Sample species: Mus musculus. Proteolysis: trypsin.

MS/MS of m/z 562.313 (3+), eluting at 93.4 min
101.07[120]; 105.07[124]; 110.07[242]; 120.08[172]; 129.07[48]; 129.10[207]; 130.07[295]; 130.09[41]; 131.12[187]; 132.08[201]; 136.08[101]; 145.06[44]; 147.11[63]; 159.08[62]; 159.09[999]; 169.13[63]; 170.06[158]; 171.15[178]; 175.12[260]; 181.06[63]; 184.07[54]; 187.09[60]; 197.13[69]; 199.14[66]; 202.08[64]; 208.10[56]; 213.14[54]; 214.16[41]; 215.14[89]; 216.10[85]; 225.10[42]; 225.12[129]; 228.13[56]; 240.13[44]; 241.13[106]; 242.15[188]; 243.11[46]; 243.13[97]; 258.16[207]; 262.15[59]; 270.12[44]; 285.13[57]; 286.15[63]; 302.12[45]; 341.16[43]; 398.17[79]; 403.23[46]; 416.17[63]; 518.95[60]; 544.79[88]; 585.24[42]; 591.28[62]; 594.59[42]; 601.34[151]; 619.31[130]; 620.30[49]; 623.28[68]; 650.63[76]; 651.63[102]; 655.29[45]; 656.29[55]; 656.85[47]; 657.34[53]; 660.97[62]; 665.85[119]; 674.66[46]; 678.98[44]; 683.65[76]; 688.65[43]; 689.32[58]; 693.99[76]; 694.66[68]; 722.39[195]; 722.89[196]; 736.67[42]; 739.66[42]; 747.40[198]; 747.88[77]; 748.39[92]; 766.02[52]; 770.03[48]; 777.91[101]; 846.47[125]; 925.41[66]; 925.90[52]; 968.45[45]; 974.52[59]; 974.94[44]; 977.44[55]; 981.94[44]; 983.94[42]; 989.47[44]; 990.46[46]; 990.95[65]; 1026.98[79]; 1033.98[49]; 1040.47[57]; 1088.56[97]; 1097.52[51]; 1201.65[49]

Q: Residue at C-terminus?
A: R, arginine.

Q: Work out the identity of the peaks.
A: 175.12 (y1), 403.23 (y3), 619.31 (y5), 747.40 (y6), 846.47 (y7), 974.52 (y8), 1088.56 (y9), 544.79 (y9++), 1201.65 (y10), 601.34 (y10++), 665.85 (y11++), 722.39 (y12++), 242.15 (b2), 656.85 (y11-H2O++), 657.34 (y11-NH3++), 777.91 (y13-NH3++), 225.12 (b2-NH3), 214.16 (a2), 101.07 (imm Q), 722.89 (y12++ isotope)

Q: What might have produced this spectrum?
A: IQLELNQVKSEIDR, 0.99

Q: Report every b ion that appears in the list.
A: b2.